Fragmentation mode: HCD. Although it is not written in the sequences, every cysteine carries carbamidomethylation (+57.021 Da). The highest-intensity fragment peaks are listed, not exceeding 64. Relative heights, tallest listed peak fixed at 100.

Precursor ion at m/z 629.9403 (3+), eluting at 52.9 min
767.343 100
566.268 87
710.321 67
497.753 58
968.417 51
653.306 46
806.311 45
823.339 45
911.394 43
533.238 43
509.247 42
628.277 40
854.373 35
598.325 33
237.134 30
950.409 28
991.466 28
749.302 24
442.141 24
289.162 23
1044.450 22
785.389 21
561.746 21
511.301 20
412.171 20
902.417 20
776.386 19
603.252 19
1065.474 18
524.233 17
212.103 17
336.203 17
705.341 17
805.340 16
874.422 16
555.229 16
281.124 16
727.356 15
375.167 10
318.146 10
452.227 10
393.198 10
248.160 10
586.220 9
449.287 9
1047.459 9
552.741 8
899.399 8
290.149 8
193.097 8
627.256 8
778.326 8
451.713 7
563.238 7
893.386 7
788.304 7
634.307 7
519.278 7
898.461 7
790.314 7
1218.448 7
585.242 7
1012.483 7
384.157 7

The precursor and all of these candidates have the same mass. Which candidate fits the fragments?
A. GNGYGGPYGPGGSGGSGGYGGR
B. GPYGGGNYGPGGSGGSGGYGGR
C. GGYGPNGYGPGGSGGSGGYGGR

B; GPYGGGNYGPGGSGGSGGYGGR. Tally of matched b and y ions: 15 for A, 17 for B and 15 for C.

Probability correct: 99%
Labelled peaks: y9 at 767.343; y6 at 566.268; y8 at 710.321; y12 at 968.417; y7 at 653.306; b9-NH3 at 806.311; b9 at 823.339; y11 at 911.394; y13^2+ at 533.238; y5 at 509.247; y10 at 854.373; y12-H2O at 950.409; b8-NH3 at 749.302; y3 at 289.162; y14^2+ at 561.746; b7 at 603.252; y13 at 1065.474; y13-H2O^2+ at 524.233; internal GPG at 212.103; b9-H2O at 805.340; b4 at 375.167; b3 at 318.146; y4 at 452.227; b7-NH3 at 586.220; y13-H2O at 1047.459; y14-H2O^2+ at 552.741; a3 at 290.149; y11-H2O at 893.386; b7-H2O at 585.242